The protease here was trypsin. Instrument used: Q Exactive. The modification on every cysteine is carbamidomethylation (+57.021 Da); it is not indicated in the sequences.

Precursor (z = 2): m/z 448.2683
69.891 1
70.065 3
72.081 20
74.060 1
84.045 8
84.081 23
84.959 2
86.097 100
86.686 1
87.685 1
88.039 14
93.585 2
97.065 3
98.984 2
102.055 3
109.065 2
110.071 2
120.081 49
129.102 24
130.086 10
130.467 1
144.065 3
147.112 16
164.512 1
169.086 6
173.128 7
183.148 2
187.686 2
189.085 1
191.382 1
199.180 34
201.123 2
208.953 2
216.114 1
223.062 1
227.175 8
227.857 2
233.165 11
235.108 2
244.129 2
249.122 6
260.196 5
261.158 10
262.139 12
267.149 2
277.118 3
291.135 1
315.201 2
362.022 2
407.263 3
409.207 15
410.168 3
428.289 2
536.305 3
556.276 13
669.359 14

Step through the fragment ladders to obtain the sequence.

The 2+ precursor at m/z 448.2683 corresponds to a neutral mass of 894.522 Da.

The y ions, taken from the C-terminus, build up from water plus a proton (19.018):
y1 147.112: +128.094 = K
y2 262.139: +115.027 = D
y3 409.207: +147.068 = F
y4 556.276: +147.069 = F
y5 669.359: +113.083 = L/I
Subtracting the last y ion from MH+: 226.17 = perhaps L/I + L/I

Sequence with mass gaps: [226.17 Da]LFFDK. L stands for leucine or isoleucine, which have the same mass.

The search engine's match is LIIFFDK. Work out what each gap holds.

226.17 = LI (calculated 226.168)
The peptide's calculated mass is 894.521 Da.

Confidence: confident, 99%
Annotated peaks:
m/z 84.081: Imm-K-17
m/z 86.097: Imm-L/I
m/z 88.039: Imm-D
m/z 120.081: Imm-F
m/z 129.102: y1-18
m/z 130.086: y1-17
m/z 147.112: y1
m/z 199.180: a2
m/z 227.175: b2
m/z 233.165: internal IF-28
m/z 244.129: y2-18
m/z 261.158: internal IF
m/z 262.139: y2
m/z 409.207: y3
m/z 410.168: internal FFD
m/z 556.276: y4
m/z 669.359: y5